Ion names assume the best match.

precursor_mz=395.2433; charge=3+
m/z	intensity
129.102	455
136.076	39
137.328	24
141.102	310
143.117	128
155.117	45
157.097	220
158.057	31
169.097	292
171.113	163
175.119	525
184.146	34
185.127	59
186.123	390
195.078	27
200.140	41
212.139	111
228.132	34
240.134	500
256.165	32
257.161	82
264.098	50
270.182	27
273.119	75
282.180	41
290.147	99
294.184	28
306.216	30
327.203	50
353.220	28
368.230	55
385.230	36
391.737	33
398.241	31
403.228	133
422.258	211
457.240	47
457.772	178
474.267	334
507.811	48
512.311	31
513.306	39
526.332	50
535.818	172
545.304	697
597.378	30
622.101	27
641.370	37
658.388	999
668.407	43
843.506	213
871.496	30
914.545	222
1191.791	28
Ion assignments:
- 658.388: y_6
- 545.304: y_5
- 175.119: y_1
- 129.102: internal GV-CO
- 474.267: y_4
- 914.545: y_8
- 157.097: internal GV
- 843.506: y_7
- 422.258: y_7^2+
- 457.772: y_8^2+
- 535.818: y_10^2+
- 171.113: b_2
- 403.228: y_3
- 143.117: a_2
- 290.147: y_2
- 257.161: internal AK(+57.02)
- 273.119: y_2-NH3
- 185.127: internal LA
- 526.332: b_5
- 457.240: y_4-NH3
- 641.370: y_6-NH3
- 228.132: internal GVA
- 256.165: internal LAA
- 270.182: b_3
Top hit: LGVAK(+57.02)LAALDR
Confidence in the match: 90%
Mods: carbamidomethylation on K5
Monoisotopic mass: 1182.7085 Da
Precursor mass error: -0.3 ppm
Bonds covered: 10 of 10
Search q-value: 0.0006
Protein: DNA ligase (ligA, Q1LNG5)
Neutral mass: 1182.708 Da

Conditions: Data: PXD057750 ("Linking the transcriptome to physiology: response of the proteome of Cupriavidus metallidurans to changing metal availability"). Sample: Cupriavidus metallidurans CH34. Experimental condition: medium: Tris-buffered mineral salt medium with sodium gluconate. Peptides were generated by digestion with trypsin. The mass spectrometer used was Orbitrap Exploris 480, with HCD as the fragmentation method.